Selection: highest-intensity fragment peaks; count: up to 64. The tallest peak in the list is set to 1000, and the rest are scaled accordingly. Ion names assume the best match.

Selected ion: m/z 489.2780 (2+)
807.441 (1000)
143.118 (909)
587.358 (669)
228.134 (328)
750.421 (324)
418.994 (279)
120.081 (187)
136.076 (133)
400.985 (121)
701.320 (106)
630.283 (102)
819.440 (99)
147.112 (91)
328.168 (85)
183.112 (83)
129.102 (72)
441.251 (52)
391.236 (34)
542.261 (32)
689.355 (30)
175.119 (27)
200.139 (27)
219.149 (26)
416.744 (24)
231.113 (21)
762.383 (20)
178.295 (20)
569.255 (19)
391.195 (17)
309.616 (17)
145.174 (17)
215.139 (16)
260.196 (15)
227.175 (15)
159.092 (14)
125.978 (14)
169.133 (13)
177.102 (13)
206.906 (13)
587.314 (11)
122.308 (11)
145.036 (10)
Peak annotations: 147.112 y1 +K | 260.196 y2 +I | 391.236 y3 +M | 587.358 y5 +PV | 750.421 y6 +Y | 807.441 y7 +G | 228.134 b2 +[+57.0215]-IG | 391.195 b3 +Y | 587.314 b5 +PV | 129.102 y1-H2O | 143.118 a1 | 200.139 a2 | 328.168 PVM internal | 441.251 PVMI internal | 136.076 immonium Y
Possible sequences:
1. [+57.0215]-IGYPVMIK: 85%
PTMs: carbamidomethylation on the N-terminus
Chemical formula: C46H76N10O11S
Cleavages seen: 6 of 7
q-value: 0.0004
Measured neutral mass: 976.541 Da
Order taken from the database: P4-V5

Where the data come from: Organism(s): Mus musculus. Conditions of this sample: material: CD4+ effector T cells; extract: Strep-Tactin affinity purification of PD-1 complexes. enzyme=trypsin. Acquisition instrument: Orbitrap Fusion Lumos. The peak lists were processed by MaxQuant, which moves fragments of known charge to their 1+ m/z.